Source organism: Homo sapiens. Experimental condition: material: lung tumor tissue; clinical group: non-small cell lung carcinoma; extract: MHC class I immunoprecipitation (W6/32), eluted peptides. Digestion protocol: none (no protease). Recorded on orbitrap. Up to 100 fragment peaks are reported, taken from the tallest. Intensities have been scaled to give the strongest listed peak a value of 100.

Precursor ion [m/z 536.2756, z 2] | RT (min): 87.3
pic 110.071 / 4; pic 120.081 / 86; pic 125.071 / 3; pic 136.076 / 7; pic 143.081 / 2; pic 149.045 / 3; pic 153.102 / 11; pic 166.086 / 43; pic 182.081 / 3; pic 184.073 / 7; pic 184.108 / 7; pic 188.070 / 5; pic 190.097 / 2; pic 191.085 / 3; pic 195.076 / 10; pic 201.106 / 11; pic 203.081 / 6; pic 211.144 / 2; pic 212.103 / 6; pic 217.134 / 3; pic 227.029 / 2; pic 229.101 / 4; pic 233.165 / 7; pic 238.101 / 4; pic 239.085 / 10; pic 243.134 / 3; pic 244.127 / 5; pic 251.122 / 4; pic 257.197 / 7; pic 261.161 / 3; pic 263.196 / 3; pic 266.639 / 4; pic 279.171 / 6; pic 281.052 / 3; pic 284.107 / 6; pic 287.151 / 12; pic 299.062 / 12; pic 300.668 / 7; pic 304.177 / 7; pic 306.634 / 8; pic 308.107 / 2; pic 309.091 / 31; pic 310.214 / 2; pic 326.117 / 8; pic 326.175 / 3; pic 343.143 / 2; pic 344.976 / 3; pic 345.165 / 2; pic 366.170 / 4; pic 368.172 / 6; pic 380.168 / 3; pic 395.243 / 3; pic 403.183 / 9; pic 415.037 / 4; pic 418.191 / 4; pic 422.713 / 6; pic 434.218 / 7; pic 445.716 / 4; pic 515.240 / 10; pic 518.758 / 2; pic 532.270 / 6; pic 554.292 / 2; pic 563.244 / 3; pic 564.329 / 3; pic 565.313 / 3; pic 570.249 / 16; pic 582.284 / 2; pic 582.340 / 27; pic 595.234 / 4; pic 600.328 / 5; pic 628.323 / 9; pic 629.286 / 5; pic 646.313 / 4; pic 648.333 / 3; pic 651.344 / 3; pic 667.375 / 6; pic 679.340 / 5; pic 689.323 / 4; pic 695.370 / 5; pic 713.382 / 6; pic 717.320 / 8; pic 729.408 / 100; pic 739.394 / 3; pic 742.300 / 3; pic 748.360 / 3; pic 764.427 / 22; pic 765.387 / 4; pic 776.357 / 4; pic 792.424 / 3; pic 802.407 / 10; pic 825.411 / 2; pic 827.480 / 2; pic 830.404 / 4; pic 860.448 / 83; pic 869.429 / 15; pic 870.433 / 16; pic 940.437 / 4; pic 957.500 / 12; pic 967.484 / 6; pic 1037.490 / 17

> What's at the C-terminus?
Phenylalanine [F].

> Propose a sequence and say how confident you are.
NPMFRFLF
How sure: 0.99
Next best: none

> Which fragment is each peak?
166.086: y1 +F; 279.171: y2 +L; 582.340: y4 +RF; 729.408: y5 +F; 860.448: y6 +M; 957.500: y7 +P; 212.103: b2 +NP; 343.143: b3 +M; 646.313: b5 +FR; 261.161: y2-18; 564.329: y4-18; 565.313: y4-17; 195.076: b2-17; 326.117: b3-17; 629.286: b5-17; 776.357: b6-17; 184.108: a2; 201.106: internal PM-28; 229.101: internal PM; 304.177: internal FR; 532.270: internal PMFR; 582.284: internal MFRF; 679.340: internal PMFRF; 792.424: internal PMFRFL; 120.081: immonium F

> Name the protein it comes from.
U2 snRNP-associated SURP motif-containing protein (U2SURP, O15042), residues 456 to 463.